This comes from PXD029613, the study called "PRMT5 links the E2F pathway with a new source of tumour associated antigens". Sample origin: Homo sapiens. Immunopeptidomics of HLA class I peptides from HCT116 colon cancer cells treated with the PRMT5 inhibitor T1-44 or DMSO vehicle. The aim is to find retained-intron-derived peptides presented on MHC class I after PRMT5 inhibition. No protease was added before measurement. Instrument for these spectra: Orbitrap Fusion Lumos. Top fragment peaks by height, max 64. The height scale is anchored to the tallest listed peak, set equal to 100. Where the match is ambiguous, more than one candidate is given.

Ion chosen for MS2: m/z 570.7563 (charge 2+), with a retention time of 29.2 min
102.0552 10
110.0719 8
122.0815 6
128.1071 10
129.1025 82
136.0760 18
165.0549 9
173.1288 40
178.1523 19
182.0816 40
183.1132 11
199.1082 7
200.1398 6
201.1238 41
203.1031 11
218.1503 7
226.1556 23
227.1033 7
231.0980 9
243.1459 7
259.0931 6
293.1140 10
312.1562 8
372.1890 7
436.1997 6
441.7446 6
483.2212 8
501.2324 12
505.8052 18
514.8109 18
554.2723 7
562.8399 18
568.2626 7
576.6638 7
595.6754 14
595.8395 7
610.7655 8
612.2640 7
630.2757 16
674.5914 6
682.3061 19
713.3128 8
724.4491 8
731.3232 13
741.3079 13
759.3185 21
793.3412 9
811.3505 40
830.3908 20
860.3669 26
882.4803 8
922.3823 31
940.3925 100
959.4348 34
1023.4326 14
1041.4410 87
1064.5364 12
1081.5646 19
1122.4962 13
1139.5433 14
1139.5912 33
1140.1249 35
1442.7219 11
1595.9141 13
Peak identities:
182.0816 → y1 +Y
568.2626 → y4 +KEE
682.3061 → y5 +N
811.3505 → y6 +E
940.3925 → y7 +E
1041.4410 → y8 +T
201.1238 → b2 +VT
830.3908 → b7
959.4348 → b8 +E
293.1140 → y2-18
793.3412 → y6-18
922.3823 → y7-18
1023.4326 → y8-18
183.1132 → b2-18
312.1562 → b3-18
173.1288 → a2
203.1031 → TE-28 internal
231.0980 → TE internal
243.1459 → NK internal
259.0931 → EE internal
372.1890 → ENK internal
501.2324 → EENK internal
102.0552 → immonium E
136.0760 → immonium Y
Hits:
1. VTEENKEEY - 99%
Theoretical neutral mass: 1139.4982 Da | Precursor error: -0.2 ppm | Bond coverage: 7 of 8 | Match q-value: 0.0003 | Neutral mass: 1139.498 Da | Order not shown by the fragments: K6-E7